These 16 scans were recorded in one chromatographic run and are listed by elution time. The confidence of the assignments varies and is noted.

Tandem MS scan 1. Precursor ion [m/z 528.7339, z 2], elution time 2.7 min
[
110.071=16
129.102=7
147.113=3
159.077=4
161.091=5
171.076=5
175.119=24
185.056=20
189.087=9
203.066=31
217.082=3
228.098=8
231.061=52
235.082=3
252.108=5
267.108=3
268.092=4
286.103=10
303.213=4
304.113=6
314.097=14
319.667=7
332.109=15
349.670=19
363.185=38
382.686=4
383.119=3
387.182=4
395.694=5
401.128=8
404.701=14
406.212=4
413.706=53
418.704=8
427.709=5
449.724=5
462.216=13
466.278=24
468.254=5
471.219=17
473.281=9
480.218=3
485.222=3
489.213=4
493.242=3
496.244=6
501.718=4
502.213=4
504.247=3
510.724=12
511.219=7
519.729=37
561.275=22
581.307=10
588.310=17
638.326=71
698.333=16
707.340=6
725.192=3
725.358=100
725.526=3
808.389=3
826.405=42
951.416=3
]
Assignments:
175.12 → y1 +R
303.21 → y2 +K
466.28 → y3 +Y
581.31 → y4 +D
638.33 → y5 +G
319.67 → y5^2
725.36 → y6 +S
363.19 → y6^2
826.41 → y7 +T
413.71 → y7^2
471.22 → y8^2 +D
231.06 → b2 +DD
332.11 → b3 +T
808.39 → y7-18
404.70 → y7-18^2
462.22 → y8-18^2
314.10 → b3-18
401.13 → b4-18
203.07 → a2
304.11 → a3
519.73 → parent-18^2
161.09 → int TS-28
171.08 → int TS-18
189.09 → int TS
217.08 → int DT
Proposed peptide: DDTSGDYKR
Probability: 90%
Calculated monoisotopic mass: 1055.4520 Da; Precursor mass error: +1.2 ppm; Matched intensity: 69%

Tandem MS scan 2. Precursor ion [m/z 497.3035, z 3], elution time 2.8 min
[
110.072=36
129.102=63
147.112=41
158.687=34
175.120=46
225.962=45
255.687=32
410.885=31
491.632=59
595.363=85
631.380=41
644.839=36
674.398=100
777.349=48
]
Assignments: -
Proposed peptide: none found

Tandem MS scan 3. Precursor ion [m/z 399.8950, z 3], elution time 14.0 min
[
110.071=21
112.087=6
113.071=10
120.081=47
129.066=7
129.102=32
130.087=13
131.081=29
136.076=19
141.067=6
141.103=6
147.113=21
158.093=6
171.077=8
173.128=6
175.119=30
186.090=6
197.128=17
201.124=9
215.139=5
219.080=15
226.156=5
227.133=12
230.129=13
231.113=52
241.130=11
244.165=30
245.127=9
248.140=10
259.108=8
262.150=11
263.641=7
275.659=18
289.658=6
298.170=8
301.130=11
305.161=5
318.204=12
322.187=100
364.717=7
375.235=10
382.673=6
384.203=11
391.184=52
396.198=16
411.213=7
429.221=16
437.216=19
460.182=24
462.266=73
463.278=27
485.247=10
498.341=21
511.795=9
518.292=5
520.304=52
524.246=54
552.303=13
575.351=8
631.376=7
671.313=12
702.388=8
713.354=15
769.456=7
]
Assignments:
147.11 → y1 +K
244.17 → y4^2 +NLI
769.46 → y7 +PNA
429.22 → b4
263.64 → b5^2 +P
129.10 → y1-18
130.09 → y1-17
411.21 → b4-18
112.09 → imm(R-17)
Proposed peptide: GRQSPNANLIK
Probability: 50%

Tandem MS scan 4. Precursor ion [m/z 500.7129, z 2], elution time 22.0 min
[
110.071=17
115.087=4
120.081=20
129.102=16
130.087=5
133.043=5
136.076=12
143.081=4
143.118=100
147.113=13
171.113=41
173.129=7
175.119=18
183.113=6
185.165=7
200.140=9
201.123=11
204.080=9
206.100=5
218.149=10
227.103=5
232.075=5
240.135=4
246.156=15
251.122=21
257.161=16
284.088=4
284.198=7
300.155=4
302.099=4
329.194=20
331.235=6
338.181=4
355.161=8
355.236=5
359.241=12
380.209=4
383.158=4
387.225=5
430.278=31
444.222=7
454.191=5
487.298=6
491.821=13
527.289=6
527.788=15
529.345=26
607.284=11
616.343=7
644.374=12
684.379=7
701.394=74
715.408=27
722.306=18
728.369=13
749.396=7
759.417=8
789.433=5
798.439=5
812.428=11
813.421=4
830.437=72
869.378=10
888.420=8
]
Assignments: -
Proposed peptide: unidentified
Several fragments fit a peptide of similar m/z: GLEGDVAIAR, 2+, precursor 500.77. Ions: b2 171.11, y1 175.12, y2 246.16, b3 300.16, y3 359.24, y4 430.28, y5 529.35, y6 644.37, y7 701.39, y8 830.44

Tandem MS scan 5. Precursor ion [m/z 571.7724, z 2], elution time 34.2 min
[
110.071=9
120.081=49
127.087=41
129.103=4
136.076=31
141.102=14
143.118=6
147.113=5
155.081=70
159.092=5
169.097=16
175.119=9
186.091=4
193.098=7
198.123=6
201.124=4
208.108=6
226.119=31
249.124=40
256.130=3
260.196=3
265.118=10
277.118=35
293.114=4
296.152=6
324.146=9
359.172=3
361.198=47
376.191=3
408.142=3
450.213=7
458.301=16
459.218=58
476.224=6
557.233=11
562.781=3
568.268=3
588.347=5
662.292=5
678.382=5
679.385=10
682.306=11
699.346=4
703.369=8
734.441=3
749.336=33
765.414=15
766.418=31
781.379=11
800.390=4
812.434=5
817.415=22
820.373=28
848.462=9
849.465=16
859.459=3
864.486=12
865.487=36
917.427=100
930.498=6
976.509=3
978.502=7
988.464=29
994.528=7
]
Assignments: -
Proposed peptide: unassigned
Several fragments fit a peptide of similar m/z: HWPFNVINDSTRPK, 3+, precursor 570.96. Ions: y1 147.11, b2 324.15, b4 568.27, y5 588.35, b5 682.31, y6 703.37, b6 781.38, y7 817.42, y8 930.50

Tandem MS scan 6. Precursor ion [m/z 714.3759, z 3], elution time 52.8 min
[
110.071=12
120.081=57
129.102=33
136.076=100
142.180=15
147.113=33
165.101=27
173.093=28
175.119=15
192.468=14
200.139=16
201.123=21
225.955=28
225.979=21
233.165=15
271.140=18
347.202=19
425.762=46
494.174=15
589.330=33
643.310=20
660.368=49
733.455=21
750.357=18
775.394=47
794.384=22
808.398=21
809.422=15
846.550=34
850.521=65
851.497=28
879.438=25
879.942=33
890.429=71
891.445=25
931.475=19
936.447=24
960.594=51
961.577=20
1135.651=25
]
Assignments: -
Proposed peptide: unassigned

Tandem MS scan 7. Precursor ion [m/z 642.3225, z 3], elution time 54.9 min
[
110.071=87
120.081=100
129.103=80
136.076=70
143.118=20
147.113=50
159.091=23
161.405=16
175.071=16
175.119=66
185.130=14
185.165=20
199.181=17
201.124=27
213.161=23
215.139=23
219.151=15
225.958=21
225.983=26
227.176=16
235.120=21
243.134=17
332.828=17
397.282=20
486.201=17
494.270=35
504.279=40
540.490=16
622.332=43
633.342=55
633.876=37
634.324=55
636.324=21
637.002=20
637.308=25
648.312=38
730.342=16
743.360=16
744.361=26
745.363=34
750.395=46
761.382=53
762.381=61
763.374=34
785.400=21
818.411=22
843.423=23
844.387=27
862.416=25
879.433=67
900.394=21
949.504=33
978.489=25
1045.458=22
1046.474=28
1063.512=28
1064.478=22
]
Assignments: -
Proposed peptide: not identified

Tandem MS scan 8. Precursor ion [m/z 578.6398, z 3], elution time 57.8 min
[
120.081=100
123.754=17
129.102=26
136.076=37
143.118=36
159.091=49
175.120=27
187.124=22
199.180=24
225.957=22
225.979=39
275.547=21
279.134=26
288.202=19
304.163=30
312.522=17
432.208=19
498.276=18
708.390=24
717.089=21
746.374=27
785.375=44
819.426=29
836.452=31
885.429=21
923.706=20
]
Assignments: -
Proposed peptide: unidentified

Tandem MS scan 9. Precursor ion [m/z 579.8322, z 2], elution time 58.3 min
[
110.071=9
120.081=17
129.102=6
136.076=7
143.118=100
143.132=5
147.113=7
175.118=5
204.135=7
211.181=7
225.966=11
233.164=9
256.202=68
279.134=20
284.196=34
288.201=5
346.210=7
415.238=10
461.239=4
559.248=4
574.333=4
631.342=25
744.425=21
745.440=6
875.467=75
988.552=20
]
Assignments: -
Proposed peptide: none found

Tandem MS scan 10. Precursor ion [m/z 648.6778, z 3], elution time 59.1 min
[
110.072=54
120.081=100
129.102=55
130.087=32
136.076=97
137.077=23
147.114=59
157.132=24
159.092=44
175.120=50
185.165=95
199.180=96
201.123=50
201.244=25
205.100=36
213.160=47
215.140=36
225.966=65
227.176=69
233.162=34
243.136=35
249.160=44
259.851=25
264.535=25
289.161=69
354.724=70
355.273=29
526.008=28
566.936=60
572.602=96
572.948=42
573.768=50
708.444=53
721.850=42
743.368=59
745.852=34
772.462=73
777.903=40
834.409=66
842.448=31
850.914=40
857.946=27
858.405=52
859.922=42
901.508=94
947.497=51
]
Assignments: -
Proposed peptide: no reliable match

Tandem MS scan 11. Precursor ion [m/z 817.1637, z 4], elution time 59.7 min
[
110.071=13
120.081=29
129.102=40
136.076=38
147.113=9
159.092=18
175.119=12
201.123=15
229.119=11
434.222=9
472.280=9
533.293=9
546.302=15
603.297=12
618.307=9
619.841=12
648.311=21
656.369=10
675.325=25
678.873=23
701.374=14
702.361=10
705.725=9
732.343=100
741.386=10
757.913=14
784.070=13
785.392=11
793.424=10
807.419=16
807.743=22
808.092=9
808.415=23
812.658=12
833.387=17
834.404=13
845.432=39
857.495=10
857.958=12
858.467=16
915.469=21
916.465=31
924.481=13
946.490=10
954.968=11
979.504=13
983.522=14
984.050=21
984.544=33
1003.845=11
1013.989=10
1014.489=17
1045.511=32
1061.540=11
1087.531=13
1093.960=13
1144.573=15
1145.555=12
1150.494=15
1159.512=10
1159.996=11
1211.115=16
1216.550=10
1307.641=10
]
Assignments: -
Proposed peptide: not identified

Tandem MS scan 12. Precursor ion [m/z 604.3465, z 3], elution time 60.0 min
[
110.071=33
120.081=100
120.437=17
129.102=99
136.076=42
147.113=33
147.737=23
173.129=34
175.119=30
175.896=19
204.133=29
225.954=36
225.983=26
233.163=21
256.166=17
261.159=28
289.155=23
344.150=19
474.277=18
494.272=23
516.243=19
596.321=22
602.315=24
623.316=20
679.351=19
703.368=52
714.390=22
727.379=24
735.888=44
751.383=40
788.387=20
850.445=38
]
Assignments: -
Proposed peptide: not identified

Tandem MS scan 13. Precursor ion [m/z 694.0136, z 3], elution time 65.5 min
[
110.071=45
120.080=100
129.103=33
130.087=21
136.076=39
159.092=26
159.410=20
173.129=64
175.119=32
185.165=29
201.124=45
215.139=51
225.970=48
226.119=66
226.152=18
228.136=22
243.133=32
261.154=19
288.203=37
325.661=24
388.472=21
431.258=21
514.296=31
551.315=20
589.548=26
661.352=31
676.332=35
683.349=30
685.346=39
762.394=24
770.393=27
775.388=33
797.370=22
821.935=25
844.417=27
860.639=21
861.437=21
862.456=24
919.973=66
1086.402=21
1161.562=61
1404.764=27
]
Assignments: -
Proposed peptide: no reliable match

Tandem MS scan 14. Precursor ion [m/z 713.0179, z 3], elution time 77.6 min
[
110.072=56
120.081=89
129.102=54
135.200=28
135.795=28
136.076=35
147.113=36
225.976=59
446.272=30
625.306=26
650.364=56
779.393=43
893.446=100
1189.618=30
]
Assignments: -
Proposed peptide: none found

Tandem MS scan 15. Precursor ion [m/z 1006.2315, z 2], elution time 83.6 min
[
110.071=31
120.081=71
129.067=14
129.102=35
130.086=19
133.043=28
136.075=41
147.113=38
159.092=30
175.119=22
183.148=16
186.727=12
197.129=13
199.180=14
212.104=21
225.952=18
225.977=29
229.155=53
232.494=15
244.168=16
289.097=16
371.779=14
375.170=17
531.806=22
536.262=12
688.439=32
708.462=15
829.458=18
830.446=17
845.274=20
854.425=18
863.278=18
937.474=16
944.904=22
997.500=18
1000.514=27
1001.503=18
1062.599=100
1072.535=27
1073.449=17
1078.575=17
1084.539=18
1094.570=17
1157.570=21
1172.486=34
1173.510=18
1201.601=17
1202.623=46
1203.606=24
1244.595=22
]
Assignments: -
Proposed peptide: unassigned

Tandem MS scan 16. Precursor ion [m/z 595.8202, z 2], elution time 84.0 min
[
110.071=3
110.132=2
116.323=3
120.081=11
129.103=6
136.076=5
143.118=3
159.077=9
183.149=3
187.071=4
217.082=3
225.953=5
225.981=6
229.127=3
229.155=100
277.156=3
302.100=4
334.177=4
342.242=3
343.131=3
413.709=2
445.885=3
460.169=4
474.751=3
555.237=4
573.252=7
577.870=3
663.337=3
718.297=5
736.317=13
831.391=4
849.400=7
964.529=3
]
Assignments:
229.16 → y2 +PL
342.24 → y3 +L
573.25 → b5
736.32 → b6 +Y
849.40 → b7 +I
555.24 → b5-18
718.30 → b6-18
831.39 → b7-18
277.16 → int YI
136.08 → imm(Y)
Proposed peptide: LANC[Carbamidomethyl]NYILPL
Probability: 65%

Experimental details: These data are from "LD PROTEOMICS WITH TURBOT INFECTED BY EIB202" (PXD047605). Organism(s): Scophthalmus maximus. Recorded for this sample: material: liver lipid droplets; time: 48 hours post-injection; treatment: PBS injection (control). Enzyme used for proteolysis: trypsin. Acquisition: HCD on Q Exactive HF.